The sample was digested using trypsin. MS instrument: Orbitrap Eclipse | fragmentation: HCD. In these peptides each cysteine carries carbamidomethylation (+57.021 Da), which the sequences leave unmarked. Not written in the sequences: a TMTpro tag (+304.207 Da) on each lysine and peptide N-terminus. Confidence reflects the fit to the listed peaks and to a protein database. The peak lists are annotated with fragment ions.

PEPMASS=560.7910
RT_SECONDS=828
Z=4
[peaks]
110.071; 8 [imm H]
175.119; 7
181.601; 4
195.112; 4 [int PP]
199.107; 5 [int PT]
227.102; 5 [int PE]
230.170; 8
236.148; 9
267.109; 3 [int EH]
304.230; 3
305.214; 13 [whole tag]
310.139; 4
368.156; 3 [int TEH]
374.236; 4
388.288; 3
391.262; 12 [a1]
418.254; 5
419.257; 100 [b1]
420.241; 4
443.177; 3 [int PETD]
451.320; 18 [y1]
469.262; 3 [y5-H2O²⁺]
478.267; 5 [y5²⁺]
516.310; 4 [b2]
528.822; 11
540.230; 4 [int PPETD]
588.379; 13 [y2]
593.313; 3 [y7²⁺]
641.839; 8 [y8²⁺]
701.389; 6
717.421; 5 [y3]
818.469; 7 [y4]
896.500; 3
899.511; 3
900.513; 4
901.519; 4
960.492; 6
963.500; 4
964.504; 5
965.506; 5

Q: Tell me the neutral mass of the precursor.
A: 2239.135 Da, from (m/z − 1.00728) × 4.

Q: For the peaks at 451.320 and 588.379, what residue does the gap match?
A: Delta = 137.059; match: histidine (H) (residue mass 137.059).

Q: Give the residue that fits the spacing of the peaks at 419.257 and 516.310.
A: Gap 97.053: proline (P), residue mass 97.053.

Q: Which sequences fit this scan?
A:
1. NPPETDPTEHTEHK | very strong, 99%

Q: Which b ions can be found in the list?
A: b1 and b2.

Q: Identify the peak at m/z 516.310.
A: m/z 516.310 = b2; the first 2 residues (NP), charge 1+.

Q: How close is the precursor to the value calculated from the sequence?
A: Since the calculated m/z is 560.7914, the error works out to -0.8 ppm.

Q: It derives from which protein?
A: Carboxylesterase 1C (Ces1c, P23953), residues 541 to 554.